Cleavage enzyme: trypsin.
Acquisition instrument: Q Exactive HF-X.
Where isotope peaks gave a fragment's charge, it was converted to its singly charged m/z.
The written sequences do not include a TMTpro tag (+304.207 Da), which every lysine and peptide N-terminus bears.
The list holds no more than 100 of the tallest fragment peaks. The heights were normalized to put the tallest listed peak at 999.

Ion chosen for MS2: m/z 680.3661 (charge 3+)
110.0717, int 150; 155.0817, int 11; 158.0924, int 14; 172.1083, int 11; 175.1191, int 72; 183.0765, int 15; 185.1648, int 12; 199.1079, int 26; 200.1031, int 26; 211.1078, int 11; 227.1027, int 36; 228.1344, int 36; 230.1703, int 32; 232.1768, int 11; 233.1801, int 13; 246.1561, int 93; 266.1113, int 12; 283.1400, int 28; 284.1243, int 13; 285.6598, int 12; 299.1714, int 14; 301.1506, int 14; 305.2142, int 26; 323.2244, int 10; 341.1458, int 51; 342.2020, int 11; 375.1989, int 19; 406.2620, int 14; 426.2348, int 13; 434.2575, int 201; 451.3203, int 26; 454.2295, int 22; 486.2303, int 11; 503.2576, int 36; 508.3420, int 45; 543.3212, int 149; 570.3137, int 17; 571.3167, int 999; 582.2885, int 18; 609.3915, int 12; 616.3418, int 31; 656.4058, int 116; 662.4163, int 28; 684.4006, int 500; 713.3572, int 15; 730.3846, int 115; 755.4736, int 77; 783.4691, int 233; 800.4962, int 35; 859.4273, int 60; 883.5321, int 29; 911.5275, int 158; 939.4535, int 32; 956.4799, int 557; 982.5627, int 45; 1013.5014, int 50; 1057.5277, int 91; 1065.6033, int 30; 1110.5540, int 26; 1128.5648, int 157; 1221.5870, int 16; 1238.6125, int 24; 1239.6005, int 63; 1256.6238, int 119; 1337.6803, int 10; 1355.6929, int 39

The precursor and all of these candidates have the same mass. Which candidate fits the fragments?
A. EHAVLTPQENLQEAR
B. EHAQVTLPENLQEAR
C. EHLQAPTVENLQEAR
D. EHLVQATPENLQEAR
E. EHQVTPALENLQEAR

Answer: D

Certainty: 99%
Peaks accounted for:
Imm-H: 110.0717
y1-NH3: 158.0924
int QA-CO: 172.1083
y1: 175.1191
int TP: 199.1079
int QA: 200.1031
int PE: 227.1027
int VQ: 228.1344
y2: 246.1561
int QAT-H2O: 283.1400
int VQA: 299.1714
int QAT: 301.1506
whole tag: 305.2142
int PEN: 341.1458
y3: 375.1989
a1: 406.2620
b1: 434.2575
int PENL: 454.2295
y4-NH3: 486.2303
y4: 503.2576
a2: 543.3212
b2: 571.3167
int PENLQ: 582.2885
y5: 616.3418
a3: 656.4058
b3: 684.4006
y6-NH3: 713.3572
y6: 730.3846
a4: 755.4736
b4: 783.4691
y7: 859.4273
a5: 883.5321
b5: 911.5275
y8-NH3: 939.4535
y8: 956.4799
b6: 982.5627
y9: 1057.5277
b7-H2O: 1065.6033
y10-H2O: 1110.5540
y10: 1128.5648
y11-H2O: 1238.6125
y11-NH3: 1239.6005
y11: 1256.6238
y12-H2O: 1337.6803
y12: 1355.6929